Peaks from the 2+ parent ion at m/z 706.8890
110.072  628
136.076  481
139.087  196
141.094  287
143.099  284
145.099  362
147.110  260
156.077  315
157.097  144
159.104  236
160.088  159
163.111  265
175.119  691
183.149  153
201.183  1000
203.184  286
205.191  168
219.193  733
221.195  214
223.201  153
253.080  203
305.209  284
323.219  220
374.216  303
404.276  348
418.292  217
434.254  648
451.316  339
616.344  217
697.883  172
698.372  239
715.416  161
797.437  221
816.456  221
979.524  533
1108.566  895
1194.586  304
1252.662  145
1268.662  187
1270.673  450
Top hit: (itraq8)-EYTVLEQAR
Confidence in the match: firm
Calculated monoisotopic mass: 1411.7614 Da
Share of listed intensity explained: 29%
Cleavages seen: 6 of 8
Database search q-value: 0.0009
Protein match: Putative serine/threonine-protein phosphatase 6 regulatory ankyrin repeat subunit A-like (C7M84_013073, A0A423SX83)
Protein positions: 776-784
Protein's organism: Penaeus vannamei
Precursor neutral mass: 1411.763 Da
Order taken from the database: L5-E6, Q7-A8
Ions assigned: 136.076 = imm(Y), 175.119 = y1, 374.216 = y3, 434.254 = b1, 616.344 = y5, 697.883 = precursor-H2O^2, 698.372 = b3, 715.416 = y6, 797.437 = b4, 816.456 = y7, 979.524 = y8

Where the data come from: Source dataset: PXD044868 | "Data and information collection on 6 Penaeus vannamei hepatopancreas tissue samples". Origin (species): Penaeus vannamei. The sample: material: hepatopancreas; treatment: white spot syndrome virus infection; time: 12 h post infection. Digestion enzyme: trypsin. MS used: Q Exactive HF.